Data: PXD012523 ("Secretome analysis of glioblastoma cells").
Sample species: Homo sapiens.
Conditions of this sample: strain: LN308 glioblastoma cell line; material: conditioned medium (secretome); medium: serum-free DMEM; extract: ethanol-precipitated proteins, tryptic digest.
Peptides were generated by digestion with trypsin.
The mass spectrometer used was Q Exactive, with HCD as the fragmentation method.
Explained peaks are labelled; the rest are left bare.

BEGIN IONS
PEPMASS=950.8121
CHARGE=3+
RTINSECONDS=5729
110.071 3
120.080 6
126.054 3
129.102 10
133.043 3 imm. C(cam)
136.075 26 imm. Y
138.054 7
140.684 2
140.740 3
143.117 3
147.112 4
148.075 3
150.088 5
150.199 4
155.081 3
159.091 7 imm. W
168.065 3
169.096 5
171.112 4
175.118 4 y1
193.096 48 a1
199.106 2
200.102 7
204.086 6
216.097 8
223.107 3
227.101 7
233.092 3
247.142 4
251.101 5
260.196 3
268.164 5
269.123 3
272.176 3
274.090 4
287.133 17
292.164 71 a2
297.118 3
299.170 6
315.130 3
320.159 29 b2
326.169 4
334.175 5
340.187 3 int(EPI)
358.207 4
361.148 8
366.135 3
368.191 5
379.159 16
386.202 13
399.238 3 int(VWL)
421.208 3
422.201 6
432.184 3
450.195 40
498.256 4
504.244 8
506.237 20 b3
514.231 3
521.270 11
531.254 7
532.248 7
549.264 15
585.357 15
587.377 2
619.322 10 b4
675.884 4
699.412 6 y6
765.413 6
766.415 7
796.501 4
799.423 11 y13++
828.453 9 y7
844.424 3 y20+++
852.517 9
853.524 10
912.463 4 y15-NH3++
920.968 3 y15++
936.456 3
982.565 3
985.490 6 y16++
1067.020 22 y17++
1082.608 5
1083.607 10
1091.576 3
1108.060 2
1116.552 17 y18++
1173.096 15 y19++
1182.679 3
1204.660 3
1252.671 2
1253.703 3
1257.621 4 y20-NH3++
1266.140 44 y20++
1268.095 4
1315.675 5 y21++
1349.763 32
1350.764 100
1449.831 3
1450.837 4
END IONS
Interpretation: (cam)-YVWLVYEQDRPLKC(cam)DEPILSNR
Reliability: leaning, 80%
Measured neutral mass: 2849.414 Da